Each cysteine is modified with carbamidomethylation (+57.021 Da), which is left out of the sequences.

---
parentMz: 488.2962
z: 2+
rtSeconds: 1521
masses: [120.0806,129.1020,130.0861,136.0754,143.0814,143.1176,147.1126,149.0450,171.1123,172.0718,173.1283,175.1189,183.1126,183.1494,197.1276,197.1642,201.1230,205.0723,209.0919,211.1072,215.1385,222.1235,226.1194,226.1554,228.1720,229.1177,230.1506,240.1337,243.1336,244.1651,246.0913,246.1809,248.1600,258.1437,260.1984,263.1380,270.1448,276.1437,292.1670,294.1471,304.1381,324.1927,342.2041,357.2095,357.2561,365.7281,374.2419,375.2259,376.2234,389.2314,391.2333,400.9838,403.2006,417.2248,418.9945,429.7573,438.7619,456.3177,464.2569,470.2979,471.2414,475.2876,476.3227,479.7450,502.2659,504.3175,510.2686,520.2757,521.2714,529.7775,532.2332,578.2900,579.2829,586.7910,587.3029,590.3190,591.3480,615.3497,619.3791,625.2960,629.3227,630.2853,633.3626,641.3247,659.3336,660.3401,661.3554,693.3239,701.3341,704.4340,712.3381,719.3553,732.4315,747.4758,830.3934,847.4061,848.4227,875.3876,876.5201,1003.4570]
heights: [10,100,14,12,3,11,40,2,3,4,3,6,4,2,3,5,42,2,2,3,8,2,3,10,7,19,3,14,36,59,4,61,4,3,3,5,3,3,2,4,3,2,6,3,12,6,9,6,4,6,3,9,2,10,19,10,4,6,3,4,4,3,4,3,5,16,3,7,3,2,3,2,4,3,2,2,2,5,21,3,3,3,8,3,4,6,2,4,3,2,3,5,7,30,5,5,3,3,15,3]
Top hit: VEKYVLPK
ID confidence: 99%
Backbone bonds with an ion: 6 of 7
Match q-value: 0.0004
Measured neutral mass: 974.578 Da
Identified fragments: 129.1020 = y1-H2O; 130.0861 = y1-NH3; 136.0754 = immonium Y; 147.1126 = y1; 201.1230 = a2; 211.1072 = b2-H2O; 226.1554 = y2-H2O; 229.1177 = b2; 244.1651 = y2; 357.2095 = b3; 365.7281 = y6-NH3(2+); 374.2419 = y6(2+); 376.2234 = YVL internal; 391.2333 = KYV internal; 429.7573 = y7-H2O(2+); 438.7619 = y7(2+); 456.3177 = y4; 502.2659 = b4-H2O; 504.3175 = KYVL internal; 520.2757 = b4; 619.3791 = y5; 704.4340 = a6; 732.4315 = b6; 747.4758 = y6; 876.5201 = y7

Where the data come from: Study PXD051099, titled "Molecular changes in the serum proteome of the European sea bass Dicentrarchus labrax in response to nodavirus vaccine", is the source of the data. The origin of the sample is Dicentrarchus labrax. Experimental condition: material: blood serum. The protease used was trypsin. Data acquired on Orbitrap Exploris 480.